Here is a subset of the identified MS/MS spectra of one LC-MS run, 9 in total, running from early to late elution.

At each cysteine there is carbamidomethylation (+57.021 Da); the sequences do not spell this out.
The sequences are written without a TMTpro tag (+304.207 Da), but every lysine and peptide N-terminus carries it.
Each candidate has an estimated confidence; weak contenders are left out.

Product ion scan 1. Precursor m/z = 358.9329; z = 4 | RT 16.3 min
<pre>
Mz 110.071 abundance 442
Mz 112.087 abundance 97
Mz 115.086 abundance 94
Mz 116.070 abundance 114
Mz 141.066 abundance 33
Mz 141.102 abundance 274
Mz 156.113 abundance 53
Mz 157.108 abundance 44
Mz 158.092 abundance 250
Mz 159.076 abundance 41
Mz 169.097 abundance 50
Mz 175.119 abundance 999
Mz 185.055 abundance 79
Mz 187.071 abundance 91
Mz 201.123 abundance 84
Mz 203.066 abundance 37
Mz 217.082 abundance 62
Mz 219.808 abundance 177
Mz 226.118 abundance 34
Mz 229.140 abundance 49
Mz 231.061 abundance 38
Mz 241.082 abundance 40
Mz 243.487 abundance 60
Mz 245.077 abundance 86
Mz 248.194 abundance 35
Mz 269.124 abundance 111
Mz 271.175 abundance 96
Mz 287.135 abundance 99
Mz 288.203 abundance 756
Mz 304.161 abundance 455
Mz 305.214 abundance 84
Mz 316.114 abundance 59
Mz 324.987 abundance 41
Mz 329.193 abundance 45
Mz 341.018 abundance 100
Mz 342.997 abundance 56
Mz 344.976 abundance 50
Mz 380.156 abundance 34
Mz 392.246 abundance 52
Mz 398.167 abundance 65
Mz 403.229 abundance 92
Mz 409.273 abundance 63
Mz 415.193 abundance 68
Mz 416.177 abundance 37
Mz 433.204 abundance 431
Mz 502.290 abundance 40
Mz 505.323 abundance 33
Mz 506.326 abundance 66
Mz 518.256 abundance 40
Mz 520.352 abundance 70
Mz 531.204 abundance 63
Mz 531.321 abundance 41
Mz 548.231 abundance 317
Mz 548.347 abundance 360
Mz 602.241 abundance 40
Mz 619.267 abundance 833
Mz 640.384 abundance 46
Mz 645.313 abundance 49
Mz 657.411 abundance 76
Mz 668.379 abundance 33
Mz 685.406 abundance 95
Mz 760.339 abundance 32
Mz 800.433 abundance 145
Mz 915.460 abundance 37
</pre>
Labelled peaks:
  175.119 y1 +R
  288.203 y2 +I
  403.229 y3 +D
  518.256 y4 +D
  392.246 b1 +S
  548.347 b2 +R
  685.406 b3 +H
  229.140 b3+++
  800.433 b4 +D
  915.460 b5 +D
  157.108 y1-H2O
  158.092 y1-NH3
  271.175 y2-NH3
  531.321 b2-NH3
  668.379 b3-NH3
  520.352 a2
  657.411 a3
  203.066 internal DD-CO
  231.061 internal DD
  110.071 imm. H
  112.087 imm. R-NH3
  305.214 cleaved tag
Top candidate: SRHDDDDIR (99%)
Formula: C51[13C]7H94N18[15N]2O22
Calculated mass: 1431.7027 Da
Explained intensity: 46%
From protein: C-type mannose receptor 2 (Mrc2, Q64449)
Protein's organism: Mus musculus

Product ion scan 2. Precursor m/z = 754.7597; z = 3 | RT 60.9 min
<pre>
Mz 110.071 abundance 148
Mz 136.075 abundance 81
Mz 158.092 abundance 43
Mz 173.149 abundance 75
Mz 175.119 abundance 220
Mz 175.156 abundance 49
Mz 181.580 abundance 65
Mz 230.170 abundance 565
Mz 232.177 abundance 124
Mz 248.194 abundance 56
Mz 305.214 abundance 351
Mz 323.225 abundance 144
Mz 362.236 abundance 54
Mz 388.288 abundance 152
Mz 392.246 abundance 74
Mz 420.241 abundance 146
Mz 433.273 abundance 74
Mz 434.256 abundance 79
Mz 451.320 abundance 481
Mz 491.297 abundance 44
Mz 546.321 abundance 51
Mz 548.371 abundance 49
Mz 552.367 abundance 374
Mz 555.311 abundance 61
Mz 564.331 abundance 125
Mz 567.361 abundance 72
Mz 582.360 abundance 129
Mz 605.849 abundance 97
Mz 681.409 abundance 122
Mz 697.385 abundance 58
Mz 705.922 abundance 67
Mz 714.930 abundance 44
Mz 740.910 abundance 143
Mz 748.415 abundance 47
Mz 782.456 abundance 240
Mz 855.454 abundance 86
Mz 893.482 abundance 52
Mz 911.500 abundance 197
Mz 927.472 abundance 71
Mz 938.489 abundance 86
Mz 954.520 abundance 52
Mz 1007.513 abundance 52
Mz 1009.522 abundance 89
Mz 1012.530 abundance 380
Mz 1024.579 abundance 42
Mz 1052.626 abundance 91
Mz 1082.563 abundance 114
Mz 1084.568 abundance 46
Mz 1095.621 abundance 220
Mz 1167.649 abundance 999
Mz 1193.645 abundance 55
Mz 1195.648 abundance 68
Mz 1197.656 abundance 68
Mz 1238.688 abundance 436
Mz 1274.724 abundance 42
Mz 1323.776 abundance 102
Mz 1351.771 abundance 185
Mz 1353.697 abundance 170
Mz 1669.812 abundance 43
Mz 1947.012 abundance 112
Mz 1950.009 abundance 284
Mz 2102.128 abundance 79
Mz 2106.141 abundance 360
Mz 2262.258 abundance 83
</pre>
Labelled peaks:
  451.320 y1 +K
  552.367 y2 +T
  681.409 y3 +E
  782.456 y4 +T
  911.500 y5 +E
  1024.579 y6 +L
  1095.621 y7 +A
  420.241 b1 +D
  491.297 b3++ +KE
  1052.626 b4 +A
  1167.649 b5 +D
  1238.688 b6 +A
  1351.771 b7 +L
  740.910 b8++ +E
  893.482 y5-H2O
  392.246 a1
  1323.776 a7
  2262.258 precursor
  748.415 internal KEAD
  305.214 cleaved tag
Top candidate: DKEADALETETK (99%)
Formula: C79[13C]21H167N17[15N]6O34
Calculated mass: 2261.2572 Da
Explained intensity: 47%
From protein: Pleckstrin homology-like domain family B member 1 (Phldb1, Q6PDH0)
Protein's organism: Mus musculus

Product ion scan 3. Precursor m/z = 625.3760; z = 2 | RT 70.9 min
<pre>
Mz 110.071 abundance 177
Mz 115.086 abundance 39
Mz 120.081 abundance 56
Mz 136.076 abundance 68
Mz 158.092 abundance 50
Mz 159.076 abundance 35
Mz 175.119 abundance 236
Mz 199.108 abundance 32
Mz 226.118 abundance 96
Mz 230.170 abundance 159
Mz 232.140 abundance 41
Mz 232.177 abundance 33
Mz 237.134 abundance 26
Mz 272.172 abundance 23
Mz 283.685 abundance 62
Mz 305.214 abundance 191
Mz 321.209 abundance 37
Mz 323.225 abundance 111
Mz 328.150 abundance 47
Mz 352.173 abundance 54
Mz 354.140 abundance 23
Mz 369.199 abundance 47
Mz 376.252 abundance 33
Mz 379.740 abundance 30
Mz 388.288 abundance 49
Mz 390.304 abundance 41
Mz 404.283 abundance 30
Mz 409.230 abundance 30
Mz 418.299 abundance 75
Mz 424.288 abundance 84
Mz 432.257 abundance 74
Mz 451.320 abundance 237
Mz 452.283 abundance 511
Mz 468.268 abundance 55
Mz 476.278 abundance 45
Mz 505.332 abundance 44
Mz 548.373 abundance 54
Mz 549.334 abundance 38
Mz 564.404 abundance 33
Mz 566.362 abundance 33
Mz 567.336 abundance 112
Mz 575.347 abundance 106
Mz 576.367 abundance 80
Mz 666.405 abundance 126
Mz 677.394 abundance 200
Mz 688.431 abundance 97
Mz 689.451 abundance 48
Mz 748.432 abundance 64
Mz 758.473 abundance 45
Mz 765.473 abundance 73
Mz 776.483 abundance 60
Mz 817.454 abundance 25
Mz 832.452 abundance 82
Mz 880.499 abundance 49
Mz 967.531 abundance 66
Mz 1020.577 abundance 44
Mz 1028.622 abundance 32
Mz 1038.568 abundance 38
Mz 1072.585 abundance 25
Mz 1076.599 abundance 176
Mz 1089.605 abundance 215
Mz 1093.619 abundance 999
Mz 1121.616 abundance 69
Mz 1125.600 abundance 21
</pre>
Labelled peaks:
  175.119 y1 +R
  832.452 y8
  418.299 b1 +I
  505.332 b2 +S
  576.367 b3 +A
  689.451 b4 +I
  776.483 b5 +S
  158.092 y1-NH3
  758.473 b5-H2O
  390.304 a1
  548.373 a3
  305.214 cleaved tag
Top candidate: ISAISVAER (90%)
Formula: C48[13C]7H97N13[15N]2O17
Calculated mass: 1248.7362 Da
Explained intensity: 17%
Apparently also in the isolation window: FPQASASDVVVVHGR (3+), giving y2 232.140, y3 369.199, y4 468.268, b2 549.334, y5 567.336, y6 666.405, b3 677.394, b4 748.432, y7 765.473, y8 880.499, y9 967.531, y10 1038.568, y11 1125.600

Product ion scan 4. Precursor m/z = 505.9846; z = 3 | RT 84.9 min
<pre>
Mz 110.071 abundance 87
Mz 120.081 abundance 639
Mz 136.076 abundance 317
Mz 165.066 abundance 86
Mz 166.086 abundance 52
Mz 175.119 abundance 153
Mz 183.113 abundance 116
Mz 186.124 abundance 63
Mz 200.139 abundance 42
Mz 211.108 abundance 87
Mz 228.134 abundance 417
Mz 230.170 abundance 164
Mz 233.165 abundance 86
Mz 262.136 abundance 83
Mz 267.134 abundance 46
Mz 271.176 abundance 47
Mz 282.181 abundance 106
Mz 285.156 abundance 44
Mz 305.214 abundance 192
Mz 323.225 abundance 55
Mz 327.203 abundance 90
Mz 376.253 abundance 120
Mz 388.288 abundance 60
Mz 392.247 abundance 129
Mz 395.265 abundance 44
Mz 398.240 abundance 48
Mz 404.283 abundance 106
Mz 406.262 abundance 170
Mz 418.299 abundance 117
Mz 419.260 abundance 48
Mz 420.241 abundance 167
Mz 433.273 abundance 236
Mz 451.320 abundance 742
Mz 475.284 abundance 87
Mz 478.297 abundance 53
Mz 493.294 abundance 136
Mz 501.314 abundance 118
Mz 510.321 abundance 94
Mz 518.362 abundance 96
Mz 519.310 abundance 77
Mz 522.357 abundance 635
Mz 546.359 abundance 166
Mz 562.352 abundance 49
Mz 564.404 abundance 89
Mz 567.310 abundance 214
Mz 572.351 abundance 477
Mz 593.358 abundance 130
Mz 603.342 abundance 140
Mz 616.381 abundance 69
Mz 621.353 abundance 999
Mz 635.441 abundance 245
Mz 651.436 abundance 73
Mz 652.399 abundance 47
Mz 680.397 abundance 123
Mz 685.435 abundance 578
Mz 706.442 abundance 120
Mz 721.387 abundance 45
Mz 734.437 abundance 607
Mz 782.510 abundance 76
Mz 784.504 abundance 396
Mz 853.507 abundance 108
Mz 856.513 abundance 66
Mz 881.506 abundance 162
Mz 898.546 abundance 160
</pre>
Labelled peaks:
  451.320 y1 +K
  522.357 y2 +A
  635.441 y3 +L
  782.510 y4 +F
  406.262 b1 +T
  493.294 b2 +S
  621.353 b3 +Q
  734.437 b4 +I
  881.506 b5 +F
  475.284 b2-H2O
  603.342 b3-H2O
  593.358 a3
  706.442 a4
  853.507 a5
  120.081 imm. F
  305.214 cleaved tag
Top candidate: TSQIFLAK (99%)
Formula: C58[13C]14H120N12[15N]4O18
Calculated mass: 1514.9318 Da
Explained intensity: 46%
From protein: Microtubule-actin cross-linking factor 1, isoforms 1/2/3/4 (Macf1, Q9QXZ0)
Protein's organism: Mus musculus

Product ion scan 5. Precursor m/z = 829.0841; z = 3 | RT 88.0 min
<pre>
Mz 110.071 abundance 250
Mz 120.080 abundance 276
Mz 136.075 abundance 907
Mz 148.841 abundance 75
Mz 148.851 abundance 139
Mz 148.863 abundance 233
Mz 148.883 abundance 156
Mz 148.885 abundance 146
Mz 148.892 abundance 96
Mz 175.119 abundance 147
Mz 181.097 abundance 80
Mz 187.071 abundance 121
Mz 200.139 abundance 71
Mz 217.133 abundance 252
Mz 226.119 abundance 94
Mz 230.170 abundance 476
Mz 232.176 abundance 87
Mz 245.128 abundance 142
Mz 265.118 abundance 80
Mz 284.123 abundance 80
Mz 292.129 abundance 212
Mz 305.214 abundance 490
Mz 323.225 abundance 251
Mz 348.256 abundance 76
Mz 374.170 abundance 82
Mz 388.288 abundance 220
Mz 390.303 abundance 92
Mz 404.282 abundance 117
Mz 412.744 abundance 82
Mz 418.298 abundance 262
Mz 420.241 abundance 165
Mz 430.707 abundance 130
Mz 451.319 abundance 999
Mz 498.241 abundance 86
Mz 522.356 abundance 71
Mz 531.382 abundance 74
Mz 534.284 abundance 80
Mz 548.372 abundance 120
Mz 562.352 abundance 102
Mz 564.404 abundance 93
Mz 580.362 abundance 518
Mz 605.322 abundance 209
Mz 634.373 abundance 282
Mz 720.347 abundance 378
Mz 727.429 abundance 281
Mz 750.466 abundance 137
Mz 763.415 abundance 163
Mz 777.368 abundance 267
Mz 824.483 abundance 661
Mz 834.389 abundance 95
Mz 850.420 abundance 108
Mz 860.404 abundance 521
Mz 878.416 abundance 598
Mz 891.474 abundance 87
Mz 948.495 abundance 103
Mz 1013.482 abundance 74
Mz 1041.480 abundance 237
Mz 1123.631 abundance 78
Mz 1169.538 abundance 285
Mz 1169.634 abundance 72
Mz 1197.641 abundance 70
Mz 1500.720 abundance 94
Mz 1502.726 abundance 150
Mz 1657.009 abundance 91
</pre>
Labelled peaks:
  451.319 y1 +K
  580.362 y2 +E
  727.429 y3 +F
  824.483 y4 +P
  412.744 y4++
  420.241 b1 +D
  534.284 b2 +N
  605.322 b3 +A
  720.347 b4 +D
  777.368 b5 +G
  878.416 b6 +T
  1041.480 b7 +Y
  1169.538 b8 +Q
  562.352 y2-H2O
  860.404 b6-H2O
  850.420 a6
  1013.482 a7
  187.071 internal AD
  217.133 internal PF-CO
  245.128 internal PF
  265.118 internal TY
  292.129 internal YQ
  374.170 internal PFE
  120.080 imm. F
  136.075 imm. Y
  305.214 cleaved tag
Top candidate: DNADGTYQVEYTPFEK (99%)
Formula: C99[13C]14H167N21[15N]4O37
Calculated mass: 2484.2306 Da
Explained intensity: 61%
From protein: Filamin-B (Flnb, Q80X90)
Protein's organism: Mus musculus

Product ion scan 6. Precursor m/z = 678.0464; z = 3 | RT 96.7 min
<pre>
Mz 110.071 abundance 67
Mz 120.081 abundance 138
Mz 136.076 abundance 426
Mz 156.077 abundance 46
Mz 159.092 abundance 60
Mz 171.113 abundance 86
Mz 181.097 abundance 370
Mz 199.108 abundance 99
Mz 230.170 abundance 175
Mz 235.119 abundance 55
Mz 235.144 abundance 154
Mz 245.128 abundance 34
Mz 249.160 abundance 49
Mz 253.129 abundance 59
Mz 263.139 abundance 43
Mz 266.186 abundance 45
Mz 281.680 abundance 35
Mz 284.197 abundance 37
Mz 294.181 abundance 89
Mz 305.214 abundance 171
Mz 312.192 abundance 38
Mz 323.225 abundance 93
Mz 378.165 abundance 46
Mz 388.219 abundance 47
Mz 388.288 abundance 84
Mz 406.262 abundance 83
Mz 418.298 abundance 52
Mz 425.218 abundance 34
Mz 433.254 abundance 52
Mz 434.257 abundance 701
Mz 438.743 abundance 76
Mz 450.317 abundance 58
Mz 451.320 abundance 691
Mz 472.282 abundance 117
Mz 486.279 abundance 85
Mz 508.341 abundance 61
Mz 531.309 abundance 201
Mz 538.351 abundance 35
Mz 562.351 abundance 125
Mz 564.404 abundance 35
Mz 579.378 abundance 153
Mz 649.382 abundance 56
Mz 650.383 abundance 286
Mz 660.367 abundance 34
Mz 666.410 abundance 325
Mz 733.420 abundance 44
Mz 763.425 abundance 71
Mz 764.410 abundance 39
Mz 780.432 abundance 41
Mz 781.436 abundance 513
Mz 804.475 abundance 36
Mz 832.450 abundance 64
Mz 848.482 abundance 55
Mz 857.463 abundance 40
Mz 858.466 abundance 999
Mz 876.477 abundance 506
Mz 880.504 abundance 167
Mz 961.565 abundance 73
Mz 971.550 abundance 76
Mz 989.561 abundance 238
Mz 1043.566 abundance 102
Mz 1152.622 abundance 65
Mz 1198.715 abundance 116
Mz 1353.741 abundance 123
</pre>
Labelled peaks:
  451.320 y1 +K
  579.378 y2 +Q
  666.410 y3 +S
  781.436 y4 +D
  880.504 y5 +V
  1043.566 y6 +Y
  434.257 b1 +E
  531.309 b2 +P
  876.477 b5 +FPT
  989.561 b6 +I
  1152.622 b7 +Y
  562.351 y2-NH3
  281.680 y2-NH3++
  649.382 y3-NH3
  763.425 y4-H2O
  764.410 y4-NH3
  660.367 b3-H2O
  858.466 b5-H2O
  971.550 b6-H2O
  406.262 a1
  650.383 a3
  848.482 a5
  961.565 a6
  171.113 internal PT-CO
  181.097 internal PT-H2O
  199.108 internal PT
  235.144 internal YV-CO
  245.128 internal PF
  263.139 internal YV
  294.181 internal PTI-H2O
  312.192 internal PTI
  378.165 internal YVD
  120.081 imm. F
  136.076 imm. Y
  305.214 cleaved tag
Top candidate: EPFPTIYVDSQK (99%)
Formula: C82[13C]14H148N16[15N]4O27
Calculated mass: 2031.1174 Da
Explained intensity: 79%
From protein: Asparagine--tRNA ligase, cytoplasmic (Nars1, Q8BP47)
Protein's organism: Mus musculus

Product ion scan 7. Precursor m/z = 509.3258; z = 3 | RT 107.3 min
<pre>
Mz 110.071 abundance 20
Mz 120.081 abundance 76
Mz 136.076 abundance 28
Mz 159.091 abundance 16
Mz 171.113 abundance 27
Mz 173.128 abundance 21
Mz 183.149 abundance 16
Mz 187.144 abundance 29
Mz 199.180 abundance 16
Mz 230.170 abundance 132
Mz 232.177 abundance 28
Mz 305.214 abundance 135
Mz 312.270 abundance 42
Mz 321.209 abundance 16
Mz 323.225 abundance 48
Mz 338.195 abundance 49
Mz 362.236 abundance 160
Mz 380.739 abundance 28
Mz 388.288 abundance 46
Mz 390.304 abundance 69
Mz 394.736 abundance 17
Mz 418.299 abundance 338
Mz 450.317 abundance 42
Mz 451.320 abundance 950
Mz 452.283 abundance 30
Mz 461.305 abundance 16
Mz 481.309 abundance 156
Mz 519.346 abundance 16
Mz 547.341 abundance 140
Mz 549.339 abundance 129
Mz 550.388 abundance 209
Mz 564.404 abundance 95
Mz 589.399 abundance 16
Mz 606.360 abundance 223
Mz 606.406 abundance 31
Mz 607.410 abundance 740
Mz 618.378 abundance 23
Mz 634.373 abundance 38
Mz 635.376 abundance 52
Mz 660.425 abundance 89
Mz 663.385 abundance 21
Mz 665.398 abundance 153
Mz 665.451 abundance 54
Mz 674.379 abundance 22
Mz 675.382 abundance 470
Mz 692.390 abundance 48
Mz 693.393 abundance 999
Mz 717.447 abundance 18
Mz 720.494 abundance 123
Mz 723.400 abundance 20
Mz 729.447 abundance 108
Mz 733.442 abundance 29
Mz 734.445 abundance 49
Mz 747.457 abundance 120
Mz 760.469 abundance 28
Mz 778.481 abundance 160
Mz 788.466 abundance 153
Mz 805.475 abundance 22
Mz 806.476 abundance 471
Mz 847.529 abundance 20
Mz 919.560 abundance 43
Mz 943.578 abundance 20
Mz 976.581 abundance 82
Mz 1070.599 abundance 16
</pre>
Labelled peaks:
  451.320 y1 +K
  550.388 y2 +V
  607.410 y3 +G
  720.494 y4 +L
  418.299 b1 +L
  549.339 b2 +M
  606.360 b3 +G
  693.393 b4 +S
  806.476 b5 +I
  919.560 b6 +L
  976.581 b7 +G
  589.399 y3-H2O
  675.382 b4-H2O
  788.466 b5-H2O
  390.304 a1
  665.398 a4
  778.481 a5
  171.113 internal LG
  305.214 cleaved tag
Top candidate: LMGSILGVK (99%)
Formula: C57[13C]14H126N12[15N]4O17S
Calculated mass: 1524.9559 Da
Explained intensity: 72%
From protein: Thyroid hormone receptor interactor 11 (Trip11, B2RY51)
Protein's organism: Mus musculus

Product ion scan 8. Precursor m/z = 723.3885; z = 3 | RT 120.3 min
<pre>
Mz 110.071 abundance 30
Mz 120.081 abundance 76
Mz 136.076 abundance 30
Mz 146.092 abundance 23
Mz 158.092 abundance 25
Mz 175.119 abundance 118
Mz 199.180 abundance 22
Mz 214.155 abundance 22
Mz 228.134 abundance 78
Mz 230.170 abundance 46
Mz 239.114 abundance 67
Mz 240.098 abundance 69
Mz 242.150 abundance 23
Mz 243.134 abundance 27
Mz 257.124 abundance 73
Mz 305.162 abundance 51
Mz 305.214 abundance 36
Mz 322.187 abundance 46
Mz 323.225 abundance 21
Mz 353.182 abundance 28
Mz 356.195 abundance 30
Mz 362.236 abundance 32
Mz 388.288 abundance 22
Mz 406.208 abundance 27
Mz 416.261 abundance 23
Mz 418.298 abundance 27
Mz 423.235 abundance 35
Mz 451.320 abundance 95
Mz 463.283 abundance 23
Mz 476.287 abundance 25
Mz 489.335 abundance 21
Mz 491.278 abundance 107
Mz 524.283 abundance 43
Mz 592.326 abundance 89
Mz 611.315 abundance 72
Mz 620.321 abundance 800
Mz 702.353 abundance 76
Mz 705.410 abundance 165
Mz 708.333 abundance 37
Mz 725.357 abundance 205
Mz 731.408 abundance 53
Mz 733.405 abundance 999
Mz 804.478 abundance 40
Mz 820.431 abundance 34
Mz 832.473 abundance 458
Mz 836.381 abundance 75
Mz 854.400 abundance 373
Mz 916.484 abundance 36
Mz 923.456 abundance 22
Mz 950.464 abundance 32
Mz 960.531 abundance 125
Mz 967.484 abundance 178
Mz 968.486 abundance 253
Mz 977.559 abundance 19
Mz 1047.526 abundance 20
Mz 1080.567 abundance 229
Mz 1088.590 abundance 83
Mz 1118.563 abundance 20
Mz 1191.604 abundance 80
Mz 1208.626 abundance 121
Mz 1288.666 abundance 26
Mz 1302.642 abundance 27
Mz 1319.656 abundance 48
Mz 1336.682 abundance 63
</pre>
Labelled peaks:
  175.119 y1 +R
  322.187 y2 +F
  423.235 y3 +T
  524.283 y4 +T
  611.315 y5 +S
  725.357 y6 +N
  854.400 y7 +E
  967.484 y8 +I
  1080.567 y9 +L
  1208.626 y10 +Q
  1336.682 y11 +Q
  362.236 b1 +G
  491.278 b2 +E
  620.321 b3 +E
  733.405 b4 +I
  832.473 b5 +V
  960.531 b6 +Q
  1088.590 b7 +Q
  158.092 y1-NH3
  305.162 y2-NH3
  406.208 y3-NH3
  708.333 y6-NH3
  836.381 y7-H2O
  950.464 y8-NH3
  1191.604 y10-NH3
  1319.656 y11-NH3
  463.283 a2
  592.326 a3
  705.410 a4
  804.478 a5
  214.155 internal QL-CO
  228.134 internal VQ
  242.150 internal QL
  243.134 internal EI
  257.124 internal QQ
  356.195 internal VQQ
  120.081 imm. F
  305.214 cleaved tag
Top candidate: GEEIVQQLIENSTTFR (99%)
Formula: C88[13C]7H155N23[15N]2O32
Calculated mass: 2167.1446 Da
Explained intensity: 82%
From protein: tRNA (adenine(58)-N(1))-methyltransferase non-catalytic subunit TRM6 (Trmt6, Q8CE96)
Protein's organism: Mus musculus

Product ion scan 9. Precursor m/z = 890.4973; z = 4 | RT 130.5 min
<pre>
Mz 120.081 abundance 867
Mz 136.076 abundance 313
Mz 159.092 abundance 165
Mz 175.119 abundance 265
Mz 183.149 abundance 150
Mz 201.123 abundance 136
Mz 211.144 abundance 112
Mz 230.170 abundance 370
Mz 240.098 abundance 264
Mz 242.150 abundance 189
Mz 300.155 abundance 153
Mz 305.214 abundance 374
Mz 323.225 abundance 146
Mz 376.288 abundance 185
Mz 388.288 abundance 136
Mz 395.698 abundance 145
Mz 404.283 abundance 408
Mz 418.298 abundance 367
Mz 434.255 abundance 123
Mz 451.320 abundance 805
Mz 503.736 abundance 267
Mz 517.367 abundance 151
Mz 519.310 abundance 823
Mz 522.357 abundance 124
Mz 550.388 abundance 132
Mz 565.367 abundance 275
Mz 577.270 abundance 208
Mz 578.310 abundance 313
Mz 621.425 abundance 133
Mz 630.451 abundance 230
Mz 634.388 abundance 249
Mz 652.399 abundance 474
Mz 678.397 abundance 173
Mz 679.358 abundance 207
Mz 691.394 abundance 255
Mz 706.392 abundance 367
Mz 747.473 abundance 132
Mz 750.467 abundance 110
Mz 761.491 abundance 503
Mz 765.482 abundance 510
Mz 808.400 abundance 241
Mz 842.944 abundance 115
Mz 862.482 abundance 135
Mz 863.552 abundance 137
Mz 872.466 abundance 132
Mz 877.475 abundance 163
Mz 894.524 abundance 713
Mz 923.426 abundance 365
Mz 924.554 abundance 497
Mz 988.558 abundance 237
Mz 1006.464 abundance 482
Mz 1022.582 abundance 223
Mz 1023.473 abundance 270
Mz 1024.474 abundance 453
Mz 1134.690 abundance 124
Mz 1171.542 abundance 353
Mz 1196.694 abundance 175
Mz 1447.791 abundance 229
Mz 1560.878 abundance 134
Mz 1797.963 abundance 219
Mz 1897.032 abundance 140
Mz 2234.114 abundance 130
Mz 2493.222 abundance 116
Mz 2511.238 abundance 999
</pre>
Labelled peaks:
  175.119 y1 +R
  1196.694 y7
  842.944 y12++
  1797.963 y13 +L
  1897.032 y14 +V
  418.298 b1 +L
  565.367 b2 +F
  652.399 b3 +S
  765.482 b4 +L
  894.524 b5 +E
  1022.582 b6 +Q
  634.388 b3-H2O
  747.473 b4-H2O
  120.081 imm. F
  305.214 cleaved tag
Top candidate: LFSLEQQASILQVLNTASDKELEAFR (90%)
Formula: C147[13C]14H262N36[15N]4O49
Calculated mass: 3557.9590 Da
Explained intensity: 28%
From protein: Transcription elongation factor, mitochondrial (Tefm, Q5SSK3)
Protein's organism: Mus musculus

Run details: In terms of species, the sample is from Mus musculus. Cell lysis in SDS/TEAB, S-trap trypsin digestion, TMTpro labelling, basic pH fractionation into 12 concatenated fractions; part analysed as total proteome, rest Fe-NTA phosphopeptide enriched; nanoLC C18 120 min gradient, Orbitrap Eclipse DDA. Sample details: material: chondrocytes; extract: total protein (unenriched); fraction: 06. The peptides come from proteins digested with trypsin.